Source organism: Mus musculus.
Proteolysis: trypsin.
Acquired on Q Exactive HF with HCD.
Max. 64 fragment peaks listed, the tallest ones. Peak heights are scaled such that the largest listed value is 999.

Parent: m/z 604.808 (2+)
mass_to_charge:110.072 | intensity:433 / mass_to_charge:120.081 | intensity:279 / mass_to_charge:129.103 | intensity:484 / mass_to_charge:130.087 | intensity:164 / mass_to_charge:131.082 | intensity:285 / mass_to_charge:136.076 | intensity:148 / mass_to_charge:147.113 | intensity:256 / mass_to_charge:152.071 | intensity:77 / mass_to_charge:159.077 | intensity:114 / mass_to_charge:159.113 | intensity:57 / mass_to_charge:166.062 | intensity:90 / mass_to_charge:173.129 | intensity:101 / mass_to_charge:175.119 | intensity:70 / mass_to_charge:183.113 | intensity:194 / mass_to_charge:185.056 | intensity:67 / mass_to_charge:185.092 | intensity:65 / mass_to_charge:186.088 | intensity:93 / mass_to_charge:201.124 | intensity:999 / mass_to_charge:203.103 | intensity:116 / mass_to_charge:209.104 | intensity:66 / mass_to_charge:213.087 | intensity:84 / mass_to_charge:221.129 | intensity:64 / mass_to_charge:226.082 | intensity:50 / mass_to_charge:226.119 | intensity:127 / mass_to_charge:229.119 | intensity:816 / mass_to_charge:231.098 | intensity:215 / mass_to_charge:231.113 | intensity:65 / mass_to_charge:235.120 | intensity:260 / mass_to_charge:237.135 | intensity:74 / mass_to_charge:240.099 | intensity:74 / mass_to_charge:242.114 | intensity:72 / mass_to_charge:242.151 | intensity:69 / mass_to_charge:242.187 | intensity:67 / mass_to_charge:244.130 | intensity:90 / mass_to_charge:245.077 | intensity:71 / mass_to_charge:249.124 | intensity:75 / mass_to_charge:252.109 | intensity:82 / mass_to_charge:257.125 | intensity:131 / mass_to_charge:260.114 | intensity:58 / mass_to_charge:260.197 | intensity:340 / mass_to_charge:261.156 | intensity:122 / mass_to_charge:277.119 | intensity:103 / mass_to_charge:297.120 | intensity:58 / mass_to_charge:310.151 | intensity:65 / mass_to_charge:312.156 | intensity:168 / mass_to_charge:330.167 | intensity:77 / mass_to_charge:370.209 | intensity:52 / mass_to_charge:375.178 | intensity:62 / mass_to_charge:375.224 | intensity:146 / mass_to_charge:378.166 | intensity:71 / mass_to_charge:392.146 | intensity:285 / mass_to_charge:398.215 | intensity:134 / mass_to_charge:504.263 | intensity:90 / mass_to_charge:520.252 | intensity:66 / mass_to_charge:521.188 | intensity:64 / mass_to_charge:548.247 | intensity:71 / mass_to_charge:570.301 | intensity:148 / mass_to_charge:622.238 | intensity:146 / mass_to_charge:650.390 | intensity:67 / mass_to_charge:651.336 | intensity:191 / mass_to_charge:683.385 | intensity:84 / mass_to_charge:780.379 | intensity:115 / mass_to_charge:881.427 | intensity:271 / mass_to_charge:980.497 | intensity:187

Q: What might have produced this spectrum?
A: VEVTEFEDIK - 99%

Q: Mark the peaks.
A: a2 at 201.124 | b2 at 229.119 | y1-H2O at 129.103 | y2 at 260.197 | internal FED at 392.146 | imm F at 120.081 | y7 at 881.427 | y1 at 147.113 | y5 at 651.336 | y8 at 980.497 | internal EVT-H2O at 312.156 | y1-NH3 at 130.087 | y3 at 375.224 | y6 at 780.379 | y4 at 504.263 | internal EVT at 330.167 | internal TEF at 378.166 | y2-H2O at 242.187 | internal EFED at 521.188

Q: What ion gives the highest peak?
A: m/z: 201.124 | Ion: a2 | Description: the first 2 residues (VE), charge 1+, minus CO

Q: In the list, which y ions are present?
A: y1, y2, y3, y4, y5, y6, y7 and y8.

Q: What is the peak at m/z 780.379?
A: The peak at m/z 780.379 comes from y6, that is, the last 6 residues (EFEDIK), charge 1+.